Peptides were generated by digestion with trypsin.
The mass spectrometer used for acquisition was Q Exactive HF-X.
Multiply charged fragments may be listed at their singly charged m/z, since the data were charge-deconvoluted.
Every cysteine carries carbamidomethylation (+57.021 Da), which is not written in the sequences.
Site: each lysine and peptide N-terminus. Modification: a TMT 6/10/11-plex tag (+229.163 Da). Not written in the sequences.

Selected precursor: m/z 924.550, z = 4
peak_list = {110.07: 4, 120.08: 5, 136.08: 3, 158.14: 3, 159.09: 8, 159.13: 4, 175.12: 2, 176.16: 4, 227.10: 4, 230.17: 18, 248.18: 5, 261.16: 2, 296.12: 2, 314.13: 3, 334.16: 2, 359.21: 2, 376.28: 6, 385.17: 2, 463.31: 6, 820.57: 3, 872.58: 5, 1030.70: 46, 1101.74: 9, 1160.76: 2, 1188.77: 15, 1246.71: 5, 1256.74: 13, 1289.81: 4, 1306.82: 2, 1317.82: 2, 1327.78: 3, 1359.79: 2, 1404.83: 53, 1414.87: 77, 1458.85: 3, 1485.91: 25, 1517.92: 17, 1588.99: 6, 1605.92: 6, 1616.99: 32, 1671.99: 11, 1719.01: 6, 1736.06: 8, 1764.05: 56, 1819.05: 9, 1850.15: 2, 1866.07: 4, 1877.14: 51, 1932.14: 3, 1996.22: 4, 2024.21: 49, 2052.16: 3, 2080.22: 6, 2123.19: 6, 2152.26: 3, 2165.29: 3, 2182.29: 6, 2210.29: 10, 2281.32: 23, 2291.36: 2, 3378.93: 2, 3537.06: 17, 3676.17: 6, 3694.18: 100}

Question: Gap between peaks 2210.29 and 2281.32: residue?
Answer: The two peaks differ by 71.03; this matches alanine (A), residue mass 71.04.

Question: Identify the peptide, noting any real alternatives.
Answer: ESKKEDLVFIFWAPESAPLKSK
Conf.: almost certain

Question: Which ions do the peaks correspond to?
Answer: 120.08 = imm F; 159.09 = imm W; 227.10 = internal PE; 230.17 = cleaved tag; 261.16 = internal FI; 296.12 = internal PES-H2O; 314.13 = internal PES; 334.16 = internal FW; 359.21 = b1; 376.28 = y1; 385.17 = internal APES; 463.31 = y2; 820.57 = y3; 1030.70 = y5; 1101.74 = y6; 1160.76 = b4; 1188.77 = y7; 1289.81 = b5; 1317.82 = y8; 1404.83 = b6; 1414.87 = y9; 1485.91 = y10; 1517.92 = b7; 1588.99 = a8; 1616.99 = b8; 1671.99 = y11; 1736.06 = a9; 1764.05 = b9; 1819.05 = y12; 1877.14 = b10; 1932.14 = y13; 1996.22 = a11; 2024.21 = b11; 2182.29 = a12; 2210.29 = b12; 2281.32 = b13; 2291.36 = y16

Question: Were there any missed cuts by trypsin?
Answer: 3 found, after K3, K4 and K20.

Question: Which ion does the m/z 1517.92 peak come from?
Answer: m/z 1517.92 is identified as b7, representing the first 7 residues (ESKKEDL), charge 1+.

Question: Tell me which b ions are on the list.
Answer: b1, b4, b5, b6, b7, b8, b9, b10, b11, b12 and b13.

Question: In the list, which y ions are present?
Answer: y1, y2, y3, y5, y6, y7, y8, y9, y10, y11, y12, y13 and y16.